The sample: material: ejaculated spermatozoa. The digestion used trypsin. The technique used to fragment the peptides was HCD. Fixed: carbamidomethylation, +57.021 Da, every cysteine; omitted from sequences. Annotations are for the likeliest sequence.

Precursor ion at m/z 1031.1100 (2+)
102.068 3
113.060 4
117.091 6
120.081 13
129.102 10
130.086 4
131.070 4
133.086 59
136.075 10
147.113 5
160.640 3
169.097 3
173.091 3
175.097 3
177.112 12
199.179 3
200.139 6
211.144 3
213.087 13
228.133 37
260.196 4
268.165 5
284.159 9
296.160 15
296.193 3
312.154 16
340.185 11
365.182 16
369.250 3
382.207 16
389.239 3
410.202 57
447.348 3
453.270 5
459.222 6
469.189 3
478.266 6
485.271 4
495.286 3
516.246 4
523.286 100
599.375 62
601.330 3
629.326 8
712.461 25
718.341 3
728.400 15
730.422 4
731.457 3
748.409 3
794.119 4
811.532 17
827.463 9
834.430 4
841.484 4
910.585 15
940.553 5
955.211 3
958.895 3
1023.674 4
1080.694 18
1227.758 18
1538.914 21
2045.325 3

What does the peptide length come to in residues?
Number of residues: 19.

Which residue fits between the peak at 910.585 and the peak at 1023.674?
The residue matching the gap of 113.089 is leucine or isoleucine (L/I), residue mass 113.084.

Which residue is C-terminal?
K (lysine).

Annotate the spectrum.
147.113: y1
260.196: y2
389.239: y3
599.375: y5
712.461: y6
811.532: y7
910.585: y8
1023.674: y9
1080.694: y10
1227.758: y11
1538.914: y14
296.160: b3
410.202: b4
523.286: b5
834.430: b8
129.102: y1-H2O
130.086: y1-NH3
718.341: b7-NH3
268.165: a3
382.207: a4
200.139: int LN-CO
211.144: int LP
213.087: int PD
228.133: int LN
312.154: int PDV
340.185: int PLE
369.250: int GLVV
453.270: int LPLE
459.222: int PDVF
516.246: int PDVFG
629.326: int PDVFGL
120.081: immonium F

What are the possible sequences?
1) (-17.03)-QALNLPDVFGLVVLPLELK: probable

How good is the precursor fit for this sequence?
The calculated m/z is 1031.1034, so the error is +6.4 ppm.

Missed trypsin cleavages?
It has none.

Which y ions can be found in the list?
y1, y2, y3, y5, y6, y7, y8, y9, y10, y11 and y14.